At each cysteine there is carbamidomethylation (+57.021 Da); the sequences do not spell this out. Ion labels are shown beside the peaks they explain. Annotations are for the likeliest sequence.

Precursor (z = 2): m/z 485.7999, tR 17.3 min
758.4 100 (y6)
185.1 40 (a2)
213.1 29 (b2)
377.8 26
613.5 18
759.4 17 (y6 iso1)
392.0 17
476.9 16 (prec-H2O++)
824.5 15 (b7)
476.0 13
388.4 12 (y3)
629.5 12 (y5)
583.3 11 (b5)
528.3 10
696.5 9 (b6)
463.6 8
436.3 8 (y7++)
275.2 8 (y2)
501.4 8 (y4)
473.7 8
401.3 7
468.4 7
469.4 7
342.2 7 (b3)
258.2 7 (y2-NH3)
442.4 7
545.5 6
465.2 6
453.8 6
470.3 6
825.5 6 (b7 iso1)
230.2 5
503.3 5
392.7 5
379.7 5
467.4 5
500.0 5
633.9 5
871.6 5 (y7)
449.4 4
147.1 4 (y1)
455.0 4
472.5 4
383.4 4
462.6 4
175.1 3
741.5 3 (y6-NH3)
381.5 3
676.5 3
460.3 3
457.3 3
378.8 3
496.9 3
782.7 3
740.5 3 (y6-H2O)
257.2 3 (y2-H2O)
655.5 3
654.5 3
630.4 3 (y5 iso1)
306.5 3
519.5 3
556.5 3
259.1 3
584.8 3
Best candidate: VIEQIIQK
Assignment confidence: 99%
Other candidates: none
Theoretical neutral mass: 969.5859 Da | Error: -0.7 ppm | Intensity explained: 56% | Precursor neutral mass: 969.585 Da

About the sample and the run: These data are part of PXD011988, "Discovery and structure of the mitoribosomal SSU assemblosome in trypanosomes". organism=Trypanosoma brucei brucei TREU927. Reduction (TCEP), alkylation (iodoacetamide), Lys-C and trypsin digestion, Sep-Pak tC18 cleanup; LC-MS/MS on LTQ Orbitrap Elite, 120,000 resolution MS1, ion trap fragmentation. Sample details: strain: TREU927; material: affinity-purified mitoribosomal small subunit assembly intermediate. The protease used was trypsin. Note that the instrument was LTQ Orbitrap Elite. Fragments were measured at unit resolution, so match them within 0.5 m/z.